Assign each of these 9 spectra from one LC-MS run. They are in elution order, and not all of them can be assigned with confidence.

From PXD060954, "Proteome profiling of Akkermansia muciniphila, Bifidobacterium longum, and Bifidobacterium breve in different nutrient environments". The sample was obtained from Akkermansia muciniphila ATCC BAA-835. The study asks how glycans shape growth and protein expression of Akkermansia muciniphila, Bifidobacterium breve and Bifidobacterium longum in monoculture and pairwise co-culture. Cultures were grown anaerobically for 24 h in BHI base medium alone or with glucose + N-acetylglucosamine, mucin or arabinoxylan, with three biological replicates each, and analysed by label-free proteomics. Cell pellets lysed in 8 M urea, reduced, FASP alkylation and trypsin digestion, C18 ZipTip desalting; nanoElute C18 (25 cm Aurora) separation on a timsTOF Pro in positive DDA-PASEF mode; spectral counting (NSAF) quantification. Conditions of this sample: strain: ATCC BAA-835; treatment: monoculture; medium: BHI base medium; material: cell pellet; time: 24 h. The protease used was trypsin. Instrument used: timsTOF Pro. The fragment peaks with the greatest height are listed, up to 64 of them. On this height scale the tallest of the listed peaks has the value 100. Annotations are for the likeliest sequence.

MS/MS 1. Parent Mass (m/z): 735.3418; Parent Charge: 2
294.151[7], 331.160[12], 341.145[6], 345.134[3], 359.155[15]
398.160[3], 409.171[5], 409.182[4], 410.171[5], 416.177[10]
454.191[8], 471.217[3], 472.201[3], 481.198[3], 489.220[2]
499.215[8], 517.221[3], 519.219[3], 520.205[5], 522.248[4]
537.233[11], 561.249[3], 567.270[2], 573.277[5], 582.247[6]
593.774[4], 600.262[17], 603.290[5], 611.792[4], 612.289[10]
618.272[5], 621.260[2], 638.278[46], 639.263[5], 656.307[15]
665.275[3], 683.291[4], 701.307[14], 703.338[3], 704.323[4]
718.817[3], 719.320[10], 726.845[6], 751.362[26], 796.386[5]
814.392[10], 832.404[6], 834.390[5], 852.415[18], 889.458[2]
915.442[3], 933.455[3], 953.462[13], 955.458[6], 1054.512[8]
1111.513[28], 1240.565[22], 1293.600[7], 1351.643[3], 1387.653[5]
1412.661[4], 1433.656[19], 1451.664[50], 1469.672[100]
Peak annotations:
294.151	y2
331.160	a4
341.145	b4-H2O
359.155	b4
398.160	b5-H2O
409.171	y3
416.177	b5
499.215	b6-H2O
517.221	b6
519.219	y4-H2O
520.205	y4-NH3
537.233	y4
600.262	b7-H2O
611.792	y11-H2O^2
612.289	y11-NH3^2
618.272	b7
621.260	y5-NH3
638.278	y5
656.307	y12^2
701.307	b8-H2O
703.338	parent-CH4SO^2
719.320	b8
751.362	y6
814.392	b9-H2O
832.404	b9
834.390	y7-H2O
852.415	y7
889.458	y8-CH4SO
915.442	b10-H2O
933.455	b10
953.462	y8
1054.512	y9
1111.513	y10
1240.565	y11
1293.600	y12-H2O
1412.661	y13
1469.672	parent
Ranked matches:
#1 GTAEGTTTITQDM(ox)K	99%
Cleavages seen: 12 of 13
Source protein: Outer membrane autotransporter barrel domain protein (Amuc_0687, B2UPY9)
Protein's organism: Akkermansia muciniphila

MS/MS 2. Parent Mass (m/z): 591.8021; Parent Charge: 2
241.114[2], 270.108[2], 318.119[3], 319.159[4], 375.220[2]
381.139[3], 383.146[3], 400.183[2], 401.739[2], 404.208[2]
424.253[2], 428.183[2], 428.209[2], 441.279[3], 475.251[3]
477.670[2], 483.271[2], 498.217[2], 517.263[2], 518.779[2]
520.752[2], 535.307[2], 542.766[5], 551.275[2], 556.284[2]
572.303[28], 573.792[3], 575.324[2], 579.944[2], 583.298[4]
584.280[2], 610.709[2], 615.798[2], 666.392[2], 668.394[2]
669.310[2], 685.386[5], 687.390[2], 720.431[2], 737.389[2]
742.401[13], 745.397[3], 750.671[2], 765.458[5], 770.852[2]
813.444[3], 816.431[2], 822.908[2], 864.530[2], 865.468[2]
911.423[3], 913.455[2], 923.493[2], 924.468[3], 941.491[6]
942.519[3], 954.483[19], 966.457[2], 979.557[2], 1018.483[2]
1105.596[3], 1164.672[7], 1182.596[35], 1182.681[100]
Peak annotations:
404.208	y4
475.251	y5
498.217	b5
572.303	y6
685.386	y7
954.483	y10
1018.483	b11-H2O
1182.596	parent
Ranked matches:
#1 VEAS(-h2o)ELPAEGAK	25%
#2 VEASE(-h2o)LPAEGAK	15%
Positional isomers that this scan does not fully resolve.

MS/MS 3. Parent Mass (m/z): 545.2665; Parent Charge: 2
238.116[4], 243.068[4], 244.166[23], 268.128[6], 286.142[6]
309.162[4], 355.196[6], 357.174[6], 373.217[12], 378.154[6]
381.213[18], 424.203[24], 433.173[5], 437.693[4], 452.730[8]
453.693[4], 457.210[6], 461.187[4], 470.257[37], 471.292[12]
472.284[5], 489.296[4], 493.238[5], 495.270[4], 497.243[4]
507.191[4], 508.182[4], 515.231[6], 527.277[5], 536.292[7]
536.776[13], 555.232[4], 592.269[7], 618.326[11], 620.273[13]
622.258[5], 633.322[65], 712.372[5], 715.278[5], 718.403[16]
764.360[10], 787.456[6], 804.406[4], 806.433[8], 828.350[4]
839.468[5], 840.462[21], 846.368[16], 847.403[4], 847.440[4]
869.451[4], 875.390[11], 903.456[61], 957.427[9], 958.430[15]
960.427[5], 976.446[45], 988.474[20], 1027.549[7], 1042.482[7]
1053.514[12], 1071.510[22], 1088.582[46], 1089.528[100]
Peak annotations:
244.166	y2
355.196	y3-H2O
424.203	y7^2
457.210	b4
470.257	y4
507.191	int. ET(-h2o)MY
620.273	b5
633.322	y5
764.360	y6
828.350	b7-H2O
846.368	b7
847.403	y7
958.430	y8-H2O
976.446	y8
1089.528	parent
Ranked matches:
#1 LET(-h2o)MYPEPK	85%
Cleavages seen: 6 of 8
Source protein: NAD-dependent epimerase/dehydratase (Amuc_0029, B2UL87)
Protein's organism: Akkermansia muciniphila

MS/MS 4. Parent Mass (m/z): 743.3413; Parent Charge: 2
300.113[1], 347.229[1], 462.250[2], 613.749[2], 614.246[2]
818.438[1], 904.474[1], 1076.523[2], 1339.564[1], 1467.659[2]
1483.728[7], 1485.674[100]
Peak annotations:
300.113	b2
347.229	y3
613.749	b10^2
614.246	b10^2 isotope
1339.564	b11
1485.674	parent
Ranked matches:
#1 C(pyrocam)RPVEHFDDSLK	40%

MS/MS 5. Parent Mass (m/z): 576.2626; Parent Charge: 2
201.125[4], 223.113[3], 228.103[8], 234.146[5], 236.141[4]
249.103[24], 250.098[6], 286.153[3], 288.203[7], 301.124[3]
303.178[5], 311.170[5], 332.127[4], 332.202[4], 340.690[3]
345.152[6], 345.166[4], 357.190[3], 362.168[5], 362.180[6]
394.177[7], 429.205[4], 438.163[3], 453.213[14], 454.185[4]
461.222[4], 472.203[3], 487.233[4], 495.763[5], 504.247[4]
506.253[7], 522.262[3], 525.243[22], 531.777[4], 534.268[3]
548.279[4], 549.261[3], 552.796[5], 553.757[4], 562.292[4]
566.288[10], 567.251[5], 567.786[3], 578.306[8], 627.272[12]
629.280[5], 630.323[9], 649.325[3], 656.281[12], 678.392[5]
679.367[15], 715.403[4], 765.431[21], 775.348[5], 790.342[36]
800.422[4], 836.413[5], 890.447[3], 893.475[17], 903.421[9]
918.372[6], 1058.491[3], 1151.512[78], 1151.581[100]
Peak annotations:
234.146	y2
362.180	b3
525.243	b4
567.251	parent-H2O^2
627.272	y5
656.281	b5
790.342	y6
903.421	y7
918.372	b7
1151.512	parent
Ranked matches:
#1 (pyro)-EHIYMFDSK	45%

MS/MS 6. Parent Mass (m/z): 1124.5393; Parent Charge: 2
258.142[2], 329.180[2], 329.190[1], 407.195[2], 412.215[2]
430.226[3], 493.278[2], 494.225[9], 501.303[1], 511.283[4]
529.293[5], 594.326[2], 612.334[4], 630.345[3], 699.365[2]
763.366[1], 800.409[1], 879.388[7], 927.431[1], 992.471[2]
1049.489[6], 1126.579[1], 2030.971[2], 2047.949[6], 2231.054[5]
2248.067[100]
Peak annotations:
258.142	b3
329.180	b4
407.195	y3
412.215	b5-H2O
430.226	b5
494.225	y4
501.303	a6
511.283	b6-H2O
529.293	b6
612.334	b7-H2O
630.345	b7
699.365	b8-H2O
800.409	b9-H2O
879.388	y8
992.471	y9
1049.489	y10
2047.949	y21
2248.067	parent
Ranked matches:
#1 TVGATVTSTN(-nh3)GQVGIGDNVSMEK	40%
#2 TVGATVTSTNGQ(-nh3)VGIGDNVSMEK	30%
Positional isomers that this scan does not fully resolve.

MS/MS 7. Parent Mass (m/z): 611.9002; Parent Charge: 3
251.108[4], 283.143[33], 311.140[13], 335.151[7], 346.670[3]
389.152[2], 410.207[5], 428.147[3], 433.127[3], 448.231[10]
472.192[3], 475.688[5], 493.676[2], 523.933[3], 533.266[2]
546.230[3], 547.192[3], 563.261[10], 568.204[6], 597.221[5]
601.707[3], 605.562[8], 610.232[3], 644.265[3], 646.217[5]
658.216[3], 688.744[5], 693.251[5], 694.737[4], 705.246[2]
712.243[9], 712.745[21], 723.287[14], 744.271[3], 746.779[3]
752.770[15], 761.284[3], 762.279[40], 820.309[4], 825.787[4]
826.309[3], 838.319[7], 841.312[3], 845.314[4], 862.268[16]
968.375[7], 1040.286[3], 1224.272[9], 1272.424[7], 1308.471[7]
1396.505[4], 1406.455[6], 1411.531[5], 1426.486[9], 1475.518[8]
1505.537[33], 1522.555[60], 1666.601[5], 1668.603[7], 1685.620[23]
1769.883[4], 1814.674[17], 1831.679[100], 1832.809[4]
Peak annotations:
283.143	a2
311.140	b2
335.151	y2
389.152	int. C(cam)DL
410.207	b3
448.231	y3
546.230	y4-NH3
563.261	y4
568.204	y8^2
646.217	y10-H2O^2
712.745	y11^2
723.287	y5
762.279	y12^2
841.312	b7-H2O
862.268	y6
1406.455	y11-H2O
1505.537	y12-H2O
1668.603	y13-H2O
Ranked matches:
#1 FYVDSSC(cam)IDC(cam)DLC(cam)R and an aluminium ion in place of three protons (+23.958 Da), position not fixed by the fragments	90%
Source protein: Putative ferredoxin (Amuc_1922, B2UNL9)
Protein's organism: Akkermansia muciniphila

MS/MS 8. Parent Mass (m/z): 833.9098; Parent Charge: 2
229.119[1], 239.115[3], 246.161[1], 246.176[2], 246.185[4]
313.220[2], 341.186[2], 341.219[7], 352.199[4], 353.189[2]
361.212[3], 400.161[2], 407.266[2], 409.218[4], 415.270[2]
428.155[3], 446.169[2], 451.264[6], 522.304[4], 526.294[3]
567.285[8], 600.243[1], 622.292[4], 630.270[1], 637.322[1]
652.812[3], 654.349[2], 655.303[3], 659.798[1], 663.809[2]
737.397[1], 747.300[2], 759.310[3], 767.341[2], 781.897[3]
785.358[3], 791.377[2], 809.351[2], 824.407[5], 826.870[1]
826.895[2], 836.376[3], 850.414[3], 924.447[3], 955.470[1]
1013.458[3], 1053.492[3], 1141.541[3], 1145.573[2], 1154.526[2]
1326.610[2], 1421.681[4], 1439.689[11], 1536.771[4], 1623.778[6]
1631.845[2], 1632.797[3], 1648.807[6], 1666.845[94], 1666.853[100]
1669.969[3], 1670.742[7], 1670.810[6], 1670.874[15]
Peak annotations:
313.220	a3
341.219	b3
409.218	y3
526.294	b5
567.285	y5
637.322	b6-NH3
654.349	b6
655.303	y11-NH3^2
663.809	y11^2
767.341	y6-H2O
785.358	y6
1013.458	y8
1141.541	y9
1326.610	y11
1421.681	b12
1439.689	y12
Ranked matches:
#1 NLLGQQDLW(diox)SAYAR	40%

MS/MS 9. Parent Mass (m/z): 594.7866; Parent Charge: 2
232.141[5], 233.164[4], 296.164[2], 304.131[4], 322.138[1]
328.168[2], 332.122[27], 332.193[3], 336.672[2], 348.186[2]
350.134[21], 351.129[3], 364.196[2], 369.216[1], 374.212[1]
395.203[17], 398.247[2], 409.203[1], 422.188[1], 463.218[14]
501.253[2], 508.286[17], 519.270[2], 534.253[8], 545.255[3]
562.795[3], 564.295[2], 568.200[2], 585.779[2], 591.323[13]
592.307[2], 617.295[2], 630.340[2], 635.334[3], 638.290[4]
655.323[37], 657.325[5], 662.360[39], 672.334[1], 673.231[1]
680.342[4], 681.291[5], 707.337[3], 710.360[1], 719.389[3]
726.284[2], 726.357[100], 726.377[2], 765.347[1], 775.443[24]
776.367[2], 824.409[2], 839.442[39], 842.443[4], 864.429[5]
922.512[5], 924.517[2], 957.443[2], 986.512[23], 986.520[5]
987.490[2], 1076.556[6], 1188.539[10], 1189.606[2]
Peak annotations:
232.141	y2
296.164	y5-CH4SO^2
322.138	a3
328.168	y5^2
332.122	b3-H2O
332.193	int. FLA
350.134	b3
395.203	y3
463.218	b4
508.286	y4
534.253	b5
585.779	parent-H2O^2
591.323	y5-CH4SO
617.295	b6-CH4SO
638.290	y5-NH3
655.323	y5
662.360	y6-CH4SO
681.291	b6
726.357	y6
775.443	y7-CH4SO
776.367	b7-H2O
839.442	y7
922.512	y8-CH4SO
957.443	b8
986.512	y8
Ranked matches:
#1 DSFLAM(ox)IYGR	99%
Cleavages seen: 7 of 9
Source protein: Outer membrane autotransporter barrel domain protein (Amuc_0687, B2UPY9)
Protein's organism: Akkermansia muciniphila